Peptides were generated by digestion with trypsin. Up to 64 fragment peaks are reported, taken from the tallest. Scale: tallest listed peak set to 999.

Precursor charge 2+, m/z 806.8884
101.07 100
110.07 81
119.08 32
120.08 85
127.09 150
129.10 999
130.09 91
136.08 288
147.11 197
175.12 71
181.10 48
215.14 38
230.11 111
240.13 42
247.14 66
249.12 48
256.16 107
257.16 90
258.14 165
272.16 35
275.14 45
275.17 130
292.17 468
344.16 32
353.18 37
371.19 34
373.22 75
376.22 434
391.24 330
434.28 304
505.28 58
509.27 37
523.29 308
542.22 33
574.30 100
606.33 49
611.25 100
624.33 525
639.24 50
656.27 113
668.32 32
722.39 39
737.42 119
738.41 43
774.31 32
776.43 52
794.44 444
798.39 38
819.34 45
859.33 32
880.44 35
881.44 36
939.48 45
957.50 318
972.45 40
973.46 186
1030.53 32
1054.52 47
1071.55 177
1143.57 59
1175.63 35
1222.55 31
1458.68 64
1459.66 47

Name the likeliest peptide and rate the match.
YKVC[Trioxidation]NYGLTFTQK
Certainty: highly likely
Other candidates: none in contention

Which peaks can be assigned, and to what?
101.07 imm(Q); 120.08 imm(F); 129.10 y1-H2O; 130.09 y1-NH3; 136.08 imm(Y); 147.11 y1; 215.14 internal LT; 230.11 internal TQ; 249.12 internal TF; 257.16 y2-H2O; 258.14 y2-NH3; 272.16 internal GLT; 275.14 b2-NH3; 275.17 y2; 292.17 b2; 373.22 b3-H2O; 376.22 y3; 391.24 b3; 505.28 y4-H2O; 523.29 y4; 542.22 b4; 606.33 y5-H2O; 624.33 y5; 639.24 b5-NH3; 656.27 b5; 737.42 y6; 776.43 y7-H2O; 794.44 y7; 819.34 b6; 859.33 b7-NH3; 939.48 y8-H2O; 957.50 y8; 1054.52 y9-NH3; 1071.55 y9; 1222.55 y10

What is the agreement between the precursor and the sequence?
Against the calculated m/z of 806.8874, the error is +1.2 ppm.